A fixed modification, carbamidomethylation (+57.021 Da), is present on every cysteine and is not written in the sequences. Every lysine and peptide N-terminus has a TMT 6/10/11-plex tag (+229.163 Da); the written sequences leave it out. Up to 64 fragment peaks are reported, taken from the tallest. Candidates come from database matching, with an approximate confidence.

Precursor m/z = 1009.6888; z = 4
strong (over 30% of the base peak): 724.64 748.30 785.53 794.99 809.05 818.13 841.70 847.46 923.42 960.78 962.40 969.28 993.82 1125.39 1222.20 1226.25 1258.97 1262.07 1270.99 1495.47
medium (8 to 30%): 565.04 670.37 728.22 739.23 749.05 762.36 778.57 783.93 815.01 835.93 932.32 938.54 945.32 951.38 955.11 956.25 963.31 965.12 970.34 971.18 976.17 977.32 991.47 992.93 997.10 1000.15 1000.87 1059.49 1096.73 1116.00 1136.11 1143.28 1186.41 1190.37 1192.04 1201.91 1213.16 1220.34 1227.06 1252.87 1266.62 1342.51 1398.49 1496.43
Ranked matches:
1. ADGATSDDLDLHDDRLS[+79.9663]YLSAPGSEYSM[+15.9949]YSTDSR [toss-up]
2. ADGATSDDLDLHDDRLSYLS[+79.9663]APGSEYSM[+15.9949]YSTDSR [long shot]
Protein: Tight junction protein 1 (TJP1, Q07157)
Protein's organism: Homo sapiens
Precursor neutral mass: 4034.726 Da
Peak assignments for the leading candidate: 728.22 (y6); 1125.39 (y9); 1398.49 (y12); 1495.47 (y13); 748.30 (y13^2); 847.46 (b7); 1190.37 (b10); 778.57 (b13^2); 835.93 (b14^2); 1270.99 (b21^2); 1258.97 (b32^3); 945.32 (y8-17); 1000.15 (y18-98^2); 1143.28 (b19-98^2); 1222.20 (b21-98^2); 1262.07 (b21-18^2); 794.99 (b19^3 or y21-98^3); 962.40 (y8 or b8); 1192.04 (b19^2 or y21-98^2); 1496.43 (y13 isotope)

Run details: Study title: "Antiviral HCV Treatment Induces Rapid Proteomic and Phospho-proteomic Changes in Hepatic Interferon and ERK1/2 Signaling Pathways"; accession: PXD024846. The sample material stems from Homo sapiens. Sample conditions: material: liver biopsy; clinical group: chronic hepatitis C virus infection; treatment: before and after direct-acting antiviral therapy mixed in TMT plex. Instrument = Orbitrap Fusion. MS2 resolution: low (0.5 m/z tolerance).